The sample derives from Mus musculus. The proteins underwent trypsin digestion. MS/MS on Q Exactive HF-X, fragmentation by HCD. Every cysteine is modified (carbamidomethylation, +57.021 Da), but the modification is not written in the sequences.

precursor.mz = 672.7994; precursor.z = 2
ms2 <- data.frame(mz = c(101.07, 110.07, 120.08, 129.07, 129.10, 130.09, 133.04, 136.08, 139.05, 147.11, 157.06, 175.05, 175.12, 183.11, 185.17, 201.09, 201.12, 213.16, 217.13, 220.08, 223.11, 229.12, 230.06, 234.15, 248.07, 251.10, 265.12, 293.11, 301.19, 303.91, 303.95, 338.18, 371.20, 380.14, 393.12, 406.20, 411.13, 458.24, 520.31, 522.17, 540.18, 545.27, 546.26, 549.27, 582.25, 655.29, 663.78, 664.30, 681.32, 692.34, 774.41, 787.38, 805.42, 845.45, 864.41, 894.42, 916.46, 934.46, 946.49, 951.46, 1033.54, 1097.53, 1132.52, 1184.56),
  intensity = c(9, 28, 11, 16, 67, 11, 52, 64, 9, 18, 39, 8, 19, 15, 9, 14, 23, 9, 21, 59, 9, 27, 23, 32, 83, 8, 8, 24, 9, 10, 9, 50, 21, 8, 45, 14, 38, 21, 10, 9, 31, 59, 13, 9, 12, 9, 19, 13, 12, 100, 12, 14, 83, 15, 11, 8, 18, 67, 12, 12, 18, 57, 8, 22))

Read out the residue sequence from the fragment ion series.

Given a precursor m/z of 672.7994 and a charge of 2+, the neutral mass equals 1343.584 Da.

y series, reading in from the C-terminus, initial value water plus a proton (19.018):
y1 147.11: +128.09 = K
y2 234.15: +87.04 = S
y3 371.20: +137.05 = H
y4 458.24: +87.04 = S
y5 545.27: +87.03 = S
y6 692.34: +147.07 = F
y7 805.42: +113.08 = L/I
y8 934.46: +129.04 = E
y9 1097.53: +163.07 = Y
y10 1184.56: +87.03 = S
From: last y ion; to: whole peptide (MH+); difference: 160.03 = C(+57.02)

b ions read from the N-terminal end; the starting point is a proton (1.007):
b2 248.07: +247.06 = a gap that may be C(+57.02) + S (this step gives no order)
b3 411.13: +163.06 = Y
b4 540.18: +129.05 = E

For the matched peptide, CSYELFSSHSK, the calculated mass is 1343.582 Da. The mass differences alone cannot distinguish L from I.

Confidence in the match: very high, 99%
Ions assigned: y1 147.11; y2 234.15; y3 371.20; y4 458.24; y5 545.27; y6 692.34; y7 805.42; y8 934.46; y9 1097.53; y9^2 549.27; y10 1184.56; b2 248.07; b3 411.13; b4 540.18; y1-H2O 129.10; y1-NH3 130.09; y8-H2O 916.46; b2-H2O 230.06; b3-H2O 393.12; a1 133.04; a2 220.08; int SY-CO 223.11; int SY 251.10; int YE-CO 265.12; int YE 293.11; int SYE 380.14; int YEL 406.20; immonium H 110.07; immonium F 120.08; immonium Y 136.08